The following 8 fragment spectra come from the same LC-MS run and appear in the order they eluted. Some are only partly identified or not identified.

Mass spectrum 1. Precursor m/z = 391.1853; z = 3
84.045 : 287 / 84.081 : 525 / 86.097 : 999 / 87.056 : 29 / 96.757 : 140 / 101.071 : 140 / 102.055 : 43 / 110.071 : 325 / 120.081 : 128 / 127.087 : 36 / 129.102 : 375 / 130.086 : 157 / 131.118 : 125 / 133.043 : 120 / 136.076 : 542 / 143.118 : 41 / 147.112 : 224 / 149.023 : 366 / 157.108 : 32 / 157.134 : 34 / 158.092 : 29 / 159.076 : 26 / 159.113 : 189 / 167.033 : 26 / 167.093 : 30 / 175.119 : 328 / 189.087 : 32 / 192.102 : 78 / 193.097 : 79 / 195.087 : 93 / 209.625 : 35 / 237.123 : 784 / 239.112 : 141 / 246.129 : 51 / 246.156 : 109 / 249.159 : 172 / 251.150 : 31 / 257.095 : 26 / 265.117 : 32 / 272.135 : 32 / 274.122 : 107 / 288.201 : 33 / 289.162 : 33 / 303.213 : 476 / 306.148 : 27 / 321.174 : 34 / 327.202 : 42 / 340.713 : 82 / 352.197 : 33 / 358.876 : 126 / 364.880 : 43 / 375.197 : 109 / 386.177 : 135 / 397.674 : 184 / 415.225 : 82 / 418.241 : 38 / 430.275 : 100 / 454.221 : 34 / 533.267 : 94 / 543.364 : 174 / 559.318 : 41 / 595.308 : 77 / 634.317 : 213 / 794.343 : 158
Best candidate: TYIC(cam)TN(deam)DKR
How sure: firm
Also possible: none found
Fragment ions:
m/z 175.12: y1
m/z 303.21: y2
m/z 418.24: y3
m/z 209.63: y3^2
m/z 533.27: y4
m/z 634.32: y5
m/z 794.34: y6
m/z 397.67: y6^2
m/z 454.22: y7^2
m/z 265.12: b2
m/z 157.11: y1-H2O
m/z 158.09: y1-NH3
m/z 237.12: a2
m/z 274.12: internal-IC(cam)
m/z 84.08: immonium K-NH3
m/z 86.10: immonium L/I
m/z 133.04: immonium C(cam)
m/z 136.08: immonium Y

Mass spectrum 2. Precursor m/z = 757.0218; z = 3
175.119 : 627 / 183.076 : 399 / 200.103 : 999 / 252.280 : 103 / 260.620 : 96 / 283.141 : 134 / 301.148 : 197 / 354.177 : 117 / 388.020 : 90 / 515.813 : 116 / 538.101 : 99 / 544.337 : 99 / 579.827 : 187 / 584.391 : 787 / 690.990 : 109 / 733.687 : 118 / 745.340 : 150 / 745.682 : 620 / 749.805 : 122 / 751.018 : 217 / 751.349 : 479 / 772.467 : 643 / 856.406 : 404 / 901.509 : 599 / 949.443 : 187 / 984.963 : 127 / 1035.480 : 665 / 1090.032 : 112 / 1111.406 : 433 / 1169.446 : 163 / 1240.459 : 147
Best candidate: AQTAGETGEEDEKESTPALKR and a sodium ion in place of a proton (+21.982 Da), position not fixed by the fragments
How sure: good
Also possible: none found
Fragment ions:
m/z 175.12: y1
m/z 584.39: y5
m/z 772.47: y7
m/z 901.51: y8
m/z 579.83: y10^2
m/z 856.41: y15^2
m/z 949.44: y17^2
m/z 984.96: y18^2
m/z 1035.48: y19^2
m/z 200.10: b2
m/z 301.15: b3
m/z 1111.41: b11
m/z 1240.46: b12
m/z 183.08: b2-NH3
m/z 283.14: b3-H2O
m/z 354.18: b4-H2O
m/z 751.02: precursor-H2O^3
m/z 751.35: precursor-NH3^3

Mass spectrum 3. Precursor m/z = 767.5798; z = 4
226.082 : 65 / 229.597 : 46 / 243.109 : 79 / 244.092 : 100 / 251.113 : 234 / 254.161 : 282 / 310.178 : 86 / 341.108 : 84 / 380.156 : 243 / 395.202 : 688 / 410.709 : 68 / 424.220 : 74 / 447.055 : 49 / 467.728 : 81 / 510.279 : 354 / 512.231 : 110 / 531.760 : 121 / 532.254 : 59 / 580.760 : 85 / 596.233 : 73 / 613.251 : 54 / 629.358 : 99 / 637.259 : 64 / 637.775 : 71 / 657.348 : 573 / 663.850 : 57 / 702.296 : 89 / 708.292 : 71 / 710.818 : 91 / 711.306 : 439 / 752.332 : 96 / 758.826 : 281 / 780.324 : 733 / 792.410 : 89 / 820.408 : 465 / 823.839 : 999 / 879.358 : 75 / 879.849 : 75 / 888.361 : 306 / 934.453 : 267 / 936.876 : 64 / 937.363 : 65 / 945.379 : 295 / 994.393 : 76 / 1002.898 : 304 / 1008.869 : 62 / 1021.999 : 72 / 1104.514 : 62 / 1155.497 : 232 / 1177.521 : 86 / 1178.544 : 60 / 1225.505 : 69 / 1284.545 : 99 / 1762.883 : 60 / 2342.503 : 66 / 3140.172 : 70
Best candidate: RPQQFYNQDNESGSNYDRDNQDYGR at M+1
How sure: firm
Also possible: none found
Fragment ions:
m/z 395.20: y3
m/z 752.33: y6
m/z 512.23: y8^2
m/z 708.29: y11^2
m/z 780.32: y13^2
m/z 823.84: y14^2
m/z 888.36: y15^2
m/z 945.38: y16^2
m/z 1002.90: y17^2
m/z 254.16: b2
m/z 510.28: b4
m/z 657.35: b5
m/z 820.41: b6
m/z 410.71: b6^2
m/z 934.45: b7
m/z 467.73: b7^2
m/z 531.76: b8^2
m/z 1177.52: b9
m/z 710.82: b11^2
m/z 879.36: y15-H2O^2
m/z 879.85: y15-NH3^2
m/z 936.88: y16-NH3^2
m/z 994.39: y17-NH3^2
m/z 580.76: b9-NH3^2
m/z 637.78: b10-NH3^2
m/z 702.30: b11-NH3^2
m/z 792.41: a6
m/z 243.11: internal-NQ
m/z 244.09: internal-QD

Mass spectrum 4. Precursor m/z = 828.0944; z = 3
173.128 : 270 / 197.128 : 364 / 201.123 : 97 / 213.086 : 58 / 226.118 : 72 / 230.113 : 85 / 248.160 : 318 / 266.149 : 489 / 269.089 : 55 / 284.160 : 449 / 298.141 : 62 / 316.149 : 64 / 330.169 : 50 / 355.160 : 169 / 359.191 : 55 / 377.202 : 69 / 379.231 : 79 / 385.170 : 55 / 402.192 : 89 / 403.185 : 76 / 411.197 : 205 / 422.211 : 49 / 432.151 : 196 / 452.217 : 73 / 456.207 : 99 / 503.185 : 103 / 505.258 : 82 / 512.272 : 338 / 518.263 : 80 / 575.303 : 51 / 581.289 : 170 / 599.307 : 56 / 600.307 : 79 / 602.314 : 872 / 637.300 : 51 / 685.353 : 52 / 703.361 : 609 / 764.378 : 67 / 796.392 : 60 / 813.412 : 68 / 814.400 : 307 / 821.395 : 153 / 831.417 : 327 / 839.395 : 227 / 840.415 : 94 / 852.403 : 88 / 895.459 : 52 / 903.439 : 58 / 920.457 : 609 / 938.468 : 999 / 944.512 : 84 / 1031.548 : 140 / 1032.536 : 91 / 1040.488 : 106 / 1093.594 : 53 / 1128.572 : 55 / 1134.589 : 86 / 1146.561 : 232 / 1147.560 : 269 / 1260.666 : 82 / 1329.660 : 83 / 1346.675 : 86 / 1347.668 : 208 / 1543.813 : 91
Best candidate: VGQHTNTTVPVSLDSIQTPQETK at M+2
How sure: firm
Also possible: none found
Fragment ions:
m/z 248.16: y2
m/z 377.20: y3
m/z 505.26: y4
m/z 602.31: y5
m/z 703.36: y6
m/z 831.42: y7
m/z 944.51: y8
m/z 1146.56: y10
m/z 1346.68: y12
m/z 422.21: b4
m/z 637.30: b6
m/z 839.40: b8
m/z 938.47: b9
m/z 518.26: b10^2
m/z 1134.59: b11
m/z 359.19: y3-H2O
m/z 685.35: y6-H2O
m/z 813.41: y7-H2O
m/z 814.40: y7-NH3
m/z 1329.66: y12-NH3
m/z 821.40: b8-H2O
m/z 411.20: b8-H2O^2
m/z 920.46: b9-H2O
m/z 173.13: internal-TV-CO
m/z 197.13: internal-VP
m/z 201.12: internal-TV
m/z 226.12: internal-PQ
m/z 230.11: internal-QT
m/z 266.15: internal-PVS-H2O
m/z 284.16: internal-PVS
m/z 298.14: internal-SLD-H2O
m/z 316.15: internal-SLD
m/z 355.16: internal-PQE
m/z 456.21: internal-TPQE
m/z 512.27: internal-PVSLD
m/z 1147.56: y10 M+1
m/z 1347.67: y12 M+1

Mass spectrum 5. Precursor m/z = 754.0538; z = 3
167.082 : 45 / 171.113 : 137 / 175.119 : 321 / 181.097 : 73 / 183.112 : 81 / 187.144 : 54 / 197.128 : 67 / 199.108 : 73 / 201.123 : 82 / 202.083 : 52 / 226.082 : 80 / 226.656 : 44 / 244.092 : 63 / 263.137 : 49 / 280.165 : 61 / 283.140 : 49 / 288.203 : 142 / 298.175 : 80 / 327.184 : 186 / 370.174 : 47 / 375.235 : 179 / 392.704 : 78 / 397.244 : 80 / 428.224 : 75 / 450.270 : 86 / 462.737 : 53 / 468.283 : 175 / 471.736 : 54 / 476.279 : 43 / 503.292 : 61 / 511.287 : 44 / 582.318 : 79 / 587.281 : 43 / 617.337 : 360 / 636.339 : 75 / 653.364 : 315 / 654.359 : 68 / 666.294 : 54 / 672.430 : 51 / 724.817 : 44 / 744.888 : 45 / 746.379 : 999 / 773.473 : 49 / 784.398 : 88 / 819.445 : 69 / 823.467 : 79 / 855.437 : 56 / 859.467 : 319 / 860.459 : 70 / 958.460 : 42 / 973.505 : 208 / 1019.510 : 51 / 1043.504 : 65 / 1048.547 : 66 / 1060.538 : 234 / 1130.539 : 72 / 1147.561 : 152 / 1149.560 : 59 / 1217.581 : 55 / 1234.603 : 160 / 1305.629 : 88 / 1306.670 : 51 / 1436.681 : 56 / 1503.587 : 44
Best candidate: VAPTVVNAAMASSSNIENQSIR at M+1
How sure: firm
Also possible: none found
Fragment ions:
m/z 175.12: y1
m/z 288.20: y2
m/z 375.24: y3
m/z 503.29: y4
m/z 617.34: y5
m/z 746.38: y6
m/z 859.47: y7
m/z 973.51: y8
m/z 1060.54: y9
m/z 1147.56: y10
m/z 1234.60: y11
m/z 1305.63: y12
m/z 1436.68: y13
m/z 171.11: b2
m/z 468.28: b5
m/z 823.47: b9
m/z 1043.50: y9-NH3
m/z 1130.54: y10-NH3
m/z 1217.58: y11-NH3
m/z 450.27: b5-H2O
m/z 181.10: internal-PT-H2O
m/z 183.11: internal-TV-H2O
m/z 199.11: internal-PT
m/z 201.12: internal-TV
m/z 202.08: internal-SN
m/z 226.08: internal-EN-H2O
m/z 244.09: internal-EN
m/z 280.17: internal-PTV-H2O
m/z 298.18: internal-PTV
m/z 397.24: internal-PTVV
m/z 511.29: internal-PTVVN

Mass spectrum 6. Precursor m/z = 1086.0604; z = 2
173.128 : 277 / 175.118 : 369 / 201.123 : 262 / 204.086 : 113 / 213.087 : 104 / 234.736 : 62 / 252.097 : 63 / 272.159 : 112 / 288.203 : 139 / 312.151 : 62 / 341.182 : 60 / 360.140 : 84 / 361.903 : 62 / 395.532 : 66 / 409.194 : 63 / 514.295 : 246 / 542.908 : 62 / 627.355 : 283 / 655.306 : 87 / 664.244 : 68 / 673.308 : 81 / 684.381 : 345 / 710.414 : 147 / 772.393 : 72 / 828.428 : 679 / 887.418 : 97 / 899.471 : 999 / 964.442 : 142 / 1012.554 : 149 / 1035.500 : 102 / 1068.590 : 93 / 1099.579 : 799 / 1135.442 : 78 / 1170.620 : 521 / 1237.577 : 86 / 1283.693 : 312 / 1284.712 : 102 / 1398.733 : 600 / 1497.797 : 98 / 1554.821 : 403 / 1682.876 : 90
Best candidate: SIASEQGVDLASIAGSGPGGQIR at M+1
How sure: firm
Also possible: none found
Fragment ions:
m/z 175.12: y1
m/z 288.20: y2
m/z 627.36: y6
m/z 684.38: y7
m/z 828.43: y9
m/z 899.47: y10
m/z 1012.55: y11
m/z 1099.58: y12
m/z 1170.62: y13
m/z 1283.69: y14
m/z 1398.73: y15
m/z 1497.80: y16
m/z 1554.82: y17
m/z 1682.88: y18
m/z 201.12: b2
m/z 272.16: b3
m/z 673.31: b7
m/z 772.39: b8
m/z 887.42: b9
m/z 341.18: b4-H2O
m/z 655.31: b7-H2O
m/z 173.13: a2

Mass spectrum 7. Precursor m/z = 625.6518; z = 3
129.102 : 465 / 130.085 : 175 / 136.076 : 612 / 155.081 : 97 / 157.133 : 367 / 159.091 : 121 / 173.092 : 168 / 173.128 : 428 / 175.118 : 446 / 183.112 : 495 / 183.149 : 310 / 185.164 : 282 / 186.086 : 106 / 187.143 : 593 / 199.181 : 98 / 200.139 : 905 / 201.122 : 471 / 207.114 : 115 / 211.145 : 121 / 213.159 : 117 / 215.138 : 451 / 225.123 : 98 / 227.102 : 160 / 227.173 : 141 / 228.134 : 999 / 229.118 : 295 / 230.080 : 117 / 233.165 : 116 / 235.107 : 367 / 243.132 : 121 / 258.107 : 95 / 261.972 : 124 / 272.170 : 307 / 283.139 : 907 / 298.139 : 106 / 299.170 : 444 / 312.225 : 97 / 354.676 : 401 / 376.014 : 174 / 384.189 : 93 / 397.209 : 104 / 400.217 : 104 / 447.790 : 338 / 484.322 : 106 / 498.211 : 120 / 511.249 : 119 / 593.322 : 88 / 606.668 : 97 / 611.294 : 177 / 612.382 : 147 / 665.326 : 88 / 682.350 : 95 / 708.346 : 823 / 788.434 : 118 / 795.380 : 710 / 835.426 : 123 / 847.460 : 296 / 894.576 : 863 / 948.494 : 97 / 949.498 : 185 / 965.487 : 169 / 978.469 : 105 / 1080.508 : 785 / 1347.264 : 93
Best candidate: NLATPGQIN(deam)GLSPLC(cam)YR
How sure: good
Also possible: none found
Fragment ions:
m/z 175.12: y1
m/z 498.21: y3
m/z 611.29: y4
m/z 708.35: y5
m/z 354.68: y5^2
m/z 795.38: y6
m/z 965.49: y8
m/z 1080.51: y9
m/z 228.13: b2
m/z 299.17: b3
m/z 400.22: b4
m/z 682.35: b7
m/z 665.33: b7-NH3
m/z 200.14: a2
m/z 283.14: internal-PGQ
m/z 384.19: internal-TPGQ
m/z 511.25: internal-PGQIN(deam)
m/z 136.08: immonium Y

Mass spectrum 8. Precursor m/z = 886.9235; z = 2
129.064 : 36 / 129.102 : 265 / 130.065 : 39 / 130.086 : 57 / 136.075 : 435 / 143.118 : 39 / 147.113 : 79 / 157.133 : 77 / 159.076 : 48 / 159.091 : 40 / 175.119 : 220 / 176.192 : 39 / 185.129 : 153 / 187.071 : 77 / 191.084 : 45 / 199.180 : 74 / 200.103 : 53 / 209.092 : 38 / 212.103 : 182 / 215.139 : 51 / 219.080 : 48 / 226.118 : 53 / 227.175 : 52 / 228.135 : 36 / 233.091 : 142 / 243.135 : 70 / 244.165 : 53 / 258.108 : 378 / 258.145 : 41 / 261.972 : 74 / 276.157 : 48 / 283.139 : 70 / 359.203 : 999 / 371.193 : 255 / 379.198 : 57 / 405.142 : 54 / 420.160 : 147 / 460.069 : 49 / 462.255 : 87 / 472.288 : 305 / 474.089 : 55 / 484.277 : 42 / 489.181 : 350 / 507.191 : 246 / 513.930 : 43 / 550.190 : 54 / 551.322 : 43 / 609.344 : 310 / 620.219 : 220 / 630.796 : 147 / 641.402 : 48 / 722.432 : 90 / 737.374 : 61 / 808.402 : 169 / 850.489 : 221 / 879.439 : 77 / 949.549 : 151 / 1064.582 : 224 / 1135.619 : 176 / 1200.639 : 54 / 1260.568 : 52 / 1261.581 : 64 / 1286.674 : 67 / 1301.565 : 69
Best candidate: C(pyrocam)LYSMADVQLHLPSR
How sure: fair
Also possible: none found
Fragment ions:
m/z 175.12: y1
m/z 359.20: y3
m/z 472.29: y4
m/z 609.34: y5
m/z 722.43: y6
m/z 850.49: y7
m/z 949.55: y8
m/z 1064.58: y9
m/z 1135.62: y10
m/z 420.16: b3
m/z 507.19: b4
m/z 1301.57: b11
m/z 489.18: b4-H2O
m/z 620.22: b5-H2O
m/z 159.08: internal-AD-CO
m/z 187.07: internal-AD
m/z 191.08: internal-SM-CO
m/z 219.08: internal-SM
m/z 228.14: internal-VQ
m/z 405.14: internal-SMAD
m/z 136.08: immonium Y

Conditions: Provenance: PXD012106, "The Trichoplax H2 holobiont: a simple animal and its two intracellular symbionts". Derived from Trichoplax sp. H2. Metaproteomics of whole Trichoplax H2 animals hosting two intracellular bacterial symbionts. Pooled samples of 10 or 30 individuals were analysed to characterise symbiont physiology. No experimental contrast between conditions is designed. Experimental condition: material: whole animals. Digestion of the proteins employed trypsin. The peptide ions were fragmented by HCD; the mass spectrometer was Q Exactive.